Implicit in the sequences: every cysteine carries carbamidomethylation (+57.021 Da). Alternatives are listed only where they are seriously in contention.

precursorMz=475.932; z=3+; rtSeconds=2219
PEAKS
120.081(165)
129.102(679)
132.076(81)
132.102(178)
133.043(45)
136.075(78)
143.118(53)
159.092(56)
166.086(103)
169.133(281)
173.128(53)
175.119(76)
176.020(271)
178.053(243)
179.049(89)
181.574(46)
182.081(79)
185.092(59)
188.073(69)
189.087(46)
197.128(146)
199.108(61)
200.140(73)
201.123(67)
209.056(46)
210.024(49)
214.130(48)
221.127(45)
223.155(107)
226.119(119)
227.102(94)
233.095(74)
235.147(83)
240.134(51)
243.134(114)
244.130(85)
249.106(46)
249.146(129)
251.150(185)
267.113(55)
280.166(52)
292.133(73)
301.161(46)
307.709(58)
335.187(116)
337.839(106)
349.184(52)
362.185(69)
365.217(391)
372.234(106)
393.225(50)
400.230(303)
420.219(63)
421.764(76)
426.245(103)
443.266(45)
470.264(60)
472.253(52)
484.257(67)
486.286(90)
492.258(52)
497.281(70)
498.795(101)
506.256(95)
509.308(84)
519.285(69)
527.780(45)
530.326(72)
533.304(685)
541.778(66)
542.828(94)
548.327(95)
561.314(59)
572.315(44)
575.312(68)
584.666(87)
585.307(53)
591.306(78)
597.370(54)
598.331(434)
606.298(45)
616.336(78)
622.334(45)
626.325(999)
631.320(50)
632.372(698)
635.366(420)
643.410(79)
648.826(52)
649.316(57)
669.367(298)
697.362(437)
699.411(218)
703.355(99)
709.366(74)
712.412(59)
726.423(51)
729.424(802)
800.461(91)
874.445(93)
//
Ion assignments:
132.102: y1 +L
533.304: y5
632.372: y6 +V
729.424: y7 +P
365.217: y7(2+)
800.461: y8 +A
214.130: b2 +GR
301.161: b3 +S
400.230: b4 +V
497.281: b5 +P
249.146: b5(2+)
626.325: b6 +E
697.362: b7 +A
349.184: b7(2+)
372.234: a4
598.331: a6
669.367: a7
169.133: int(VP-CO)
189.087: int(ST)
197.128: int(VP)
199.108: int(PE-CO)
227.102: int(PE)
Proposed peptide: GRSVPEAPVGRSTL, firm
PTMs: none; Molecular formula: C60H104N20O20; Calculated monoisotopic mass: 1424.7736 Da; Bond coverage: 9 of 13; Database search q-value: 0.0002; From protein: Immunoglobulin superfamily member 8 (IGSF8, Q969P0); Protein's organism: Homo sapiens; Precursor neutral mass: 1424.774 Da; Order not fixed by the main ion series: G1-R2, G10-T13

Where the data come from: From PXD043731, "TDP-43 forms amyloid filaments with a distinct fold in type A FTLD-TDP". The sample was taken from Homo sapiens. Enzymatic digestion was performed using chymotrypsin. Spectra were recorded on Orbitrap Eclipse using HCD fragmentation.